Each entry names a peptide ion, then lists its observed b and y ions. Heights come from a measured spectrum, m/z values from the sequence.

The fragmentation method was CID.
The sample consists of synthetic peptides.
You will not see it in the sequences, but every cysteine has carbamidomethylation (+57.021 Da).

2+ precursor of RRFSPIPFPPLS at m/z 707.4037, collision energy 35
313.210	4	b2
316.187	9	y3
379.227	3	b6^2
413.239	100	y4
427.753	5	b7^2
460.278	2	b3
501.288	8	b8^2
547.310	1	b4
549.814	22	b9^2
560.308	3	y5
598.340	16	b10^2
654.882	55	b11^2
657.361	13	y6
757.447	16	b6
854.500	2	b7
867.497	3	y8
954.529	4	y9
1001.568	26	b8
1101.598	1	y10
1257.699	2	y11

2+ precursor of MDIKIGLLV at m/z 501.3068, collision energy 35
231.170	27	y2
244.631	3	b4^2
247.075	44	b2
301.173	2	b5^2
329.683	2	b6^2
344.254	4	y3
360.159	24	b3
378.273	9	y7^2
386.225	12	b7^2
401.276	12	y4
435.787	10	y8^2
442.767	100	b8^2
488.254	42	b4
514.360	19	y5
601.338	10	b5
642.455	48	y6
658.359	7	b6
755.539	86	y7
771.443	44	b7
870.566	48	y8
884.527	38	b8

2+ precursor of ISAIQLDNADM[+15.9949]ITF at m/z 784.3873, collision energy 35
267.134	33	y2
272.160	5	b3
380.218	10	y3
385.245	14	b4
513.303	19	b5
527.253	5	y4
626.387	43	b6
642.280	19	y5
713.317	57	y6
741.414	52	b7
827.360	43	y7
855.457	29	b8
926.494	24	b9
942.387	52	y8
1041.521	14	b10
1055.471	38	y9
1183.530	43	y10
1188.557	48	b11
1301.641	100	b12
1402.688	10	b13

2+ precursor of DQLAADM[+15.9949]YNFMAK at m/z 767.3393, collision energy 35
244.093	29	b2
349.190	22	y3
357.177	39	b3
428.214	31	b4
460.704	8	y7^2
496.259	24	y4
499.251	24	b5
518.217	2	y8^2
553.736	18	y9^2
589.254	6	y10^2
610.302	27	y5
614.278	10	b6
645.797	65	y11^2
709.826	10	y12^2
773.365	10	y6
920.400	22	y7
924.377	10	b8
1035.427	84	y8
1038.420	14	b9
1106.464	100	y9
1177.502	84	y10
1185.488	22	b10
1290.586	22	y11
1316.529	16	b11
1387.566	12	b12

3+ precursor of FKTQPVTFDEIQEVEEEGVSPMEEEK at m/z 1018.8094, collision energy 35
405.198	2	y3
505.277	3	b4
534.241	4	y4
653.838	3	b11^2
665.281	2	y5
701.398	5	b6
746.330	3	y13^2
762.334	47	y6
782.388	5	b13^2
802.446	7	b7
810.851	2	y14^2
831.922	7	b14^2
849.366	100	y7
874.880	4	y15^2
896.444	9	b15^2
931.422	5	y16^2
948.434	16	y8
949.514	12	b8
960.965	5	b16^2
995.944	5	y17^2
1005.456	38	y9
1025.486	2	b17^2
1053.997	15	b18^2
1064.541	3	b9
1103.531	49	b19^2
1126.991	2	y19^2
1134.498	18	y10
1147.047	34	b20^2
1177.515	3	y20^2
1193.584	3	b10
1195.573	1	b21^2
1227.049	2	y21^2
1261.094	2	b22^2
1263.541	14	y11
1275.576	5	y22^2
1306.668	7	b11
1325.615	9	b23^2
1390.136	3	b24^2
1392.583	12	y12
1434.726	3	b12
1454.658	7	b25^2
1491.652	3	y13
1563.769	1	b13
1620.695	1	y14
1662.837	2	b14
1791.880	2	b15

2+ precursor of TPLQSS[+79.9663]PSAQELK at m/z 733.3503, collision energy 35
260.197	5	y2
312.192	8	b3
389.239	4	y3
440.250	15	b4
470.213	2	y8^2
517.298	6	y4
527.282	4	b5
577.758	3	y10^2
588.335	7	y5
634.300	14	y11^2
675.367	100	y6
682.826	17	y12^2
694.281	4	b6
772.420	41	y7
878.366	1	b8
939.418	6	y8
949.403	1	b9
1026.450	17	y9
1077.461	2	b10
1154.509	3	y10
1206.504	7	b11
1267.593	5	y11
1319.588	6	b12

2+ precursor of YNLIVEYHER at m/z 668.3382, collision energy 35
278.114	35	b2
304.162	5	y2
391.198	40	b3
416.701	1	y6^2
441.220	12	y3
473.243	2	y7^2
504.282	13	b4
529.785	21	y8^2
586.807	10	y9^2
603.350	6	b5
604.284	24	y4
732.393	3	b6
733.326	49	y5
832.395	100	y6
895.456	3	b7
945.479	51	y7
1032.515	6	b8
1058.563	16	y8
1161.557	5	b9